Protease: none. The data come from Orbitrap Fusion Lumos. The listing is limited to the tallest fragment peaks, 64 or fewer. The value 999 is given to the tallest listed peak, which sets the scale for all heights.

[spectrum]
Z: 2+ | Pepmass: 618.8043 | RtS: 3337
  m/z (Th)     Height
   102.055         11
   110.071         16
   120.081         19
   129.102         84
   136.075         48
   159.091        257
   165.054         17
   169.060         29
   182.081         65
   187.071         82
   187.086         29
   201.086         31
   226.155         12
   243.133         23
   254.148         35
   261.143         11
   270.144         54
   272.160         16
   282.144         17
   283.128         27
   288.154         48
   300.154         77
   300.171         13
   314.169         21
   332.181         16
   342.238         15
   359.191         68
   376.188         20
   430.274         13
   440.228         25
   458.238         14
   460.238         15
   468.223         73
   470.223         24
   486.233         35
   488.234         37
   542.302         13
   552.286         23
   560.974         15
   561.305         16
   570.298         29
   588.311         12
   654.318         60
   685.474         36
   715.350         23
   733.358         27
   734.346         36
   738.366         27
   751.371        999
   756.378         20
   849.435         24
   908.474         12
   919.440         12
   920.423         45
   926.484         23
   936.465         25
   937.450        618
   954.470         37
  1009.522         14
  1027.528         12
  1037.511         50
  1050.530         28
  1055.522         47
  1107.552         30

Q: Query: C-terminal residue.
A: Residue: tyrosine (Y).

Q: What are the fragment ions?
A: 182.081 (y1 +Y); 283.128 (y2 +T); 654.318 (y5 +RQS); 751.371 (y6 +P); 376.188 (y6²⁺); 937.450 (y7 +W); 1050.530 (y8 +I); 1107.552 (y9 +G); 187.071 (b2 +EG); 300.154 (b3 +I); 486.233 (b4 +W); 954.470 (b8); 1055.522 (b9 +T); 733.358 (y6-H2O); 734.346 (y6-NH3); 919.440 (y7-H2O); 920.423 (y7-NH3); 169.060 (b2-H2O); 282.144 (b3-H2O); 468.223 (b4-H2O); 849.435 (b7-H2O); 936.465 (b8-H2O); 1037.511 (b9-H2O); 102.055 (a1); 272.160 (a3); 458.238 (a4); 926.484 (a8); 1027.528 (a9); 300.171 (int IW); 570.298 (int PRQST); 136.075 (Imm-Y); 159.091 (Imm-W)

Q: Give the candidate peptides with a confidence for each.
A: EGIWPRQSTY
Confidence: secure, 99%

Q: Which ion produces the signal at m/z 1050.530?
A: You are looking at y8 at m/z 1050.530, which corresponds to the last 8 residues (IWPRQSTY), charge 1+.